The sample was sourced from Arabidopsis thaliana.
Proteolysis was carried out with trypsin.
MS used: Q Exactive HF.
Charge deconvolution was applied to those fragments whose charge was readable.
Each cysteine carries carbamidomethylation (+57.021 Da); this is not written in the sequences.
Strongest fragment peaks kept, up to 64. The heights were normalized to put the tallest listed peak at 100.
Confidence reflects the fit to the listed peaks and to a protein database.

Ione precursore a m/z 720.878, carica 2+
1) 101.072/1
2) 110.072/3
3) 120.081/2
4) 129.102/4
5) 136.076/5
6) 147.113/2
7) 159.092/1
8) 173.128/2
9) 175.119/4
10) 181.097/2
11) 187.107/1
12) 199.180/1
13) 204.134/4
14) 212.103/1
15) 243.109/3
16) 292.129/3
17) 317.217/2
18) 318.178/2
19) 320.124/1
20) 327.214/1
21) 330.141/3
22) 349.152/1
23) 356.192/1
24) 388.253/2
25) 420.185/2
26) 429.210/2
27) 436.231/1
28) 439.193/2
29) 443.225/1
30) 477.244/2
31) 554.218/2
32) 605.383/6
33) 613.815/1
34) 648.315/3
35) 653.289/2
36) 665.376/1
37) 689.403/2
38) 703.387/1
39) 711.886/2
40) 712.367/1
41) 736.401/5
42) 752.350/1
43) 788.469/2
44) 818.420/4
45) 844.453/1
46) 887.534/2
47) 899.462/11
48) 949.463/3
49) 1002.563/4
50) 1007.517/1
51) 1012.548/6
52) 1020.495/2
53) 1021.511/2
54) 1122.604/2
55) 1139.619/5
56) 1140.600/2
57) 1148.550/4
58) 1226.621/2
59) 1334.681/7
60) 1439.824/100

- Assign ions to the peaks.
  y1 +K 147.113
y2 +G 204.134
y3 +I 317.217
y4 +A 388.253
y7 +ANY 736.401
y8 +Y 899.462
y9 +L 1012.548
y10 +Q 1140.600
b2 +VS 187.107
b4 +NQ 429.210
y1-H2O 129.102
prec-NH3++ 712.367
immonium Q 101.072
immonium Y 136.076

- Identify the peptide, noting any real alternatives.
  VSNQLYANYAIGK (99%)

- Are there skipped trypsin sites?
  Zero.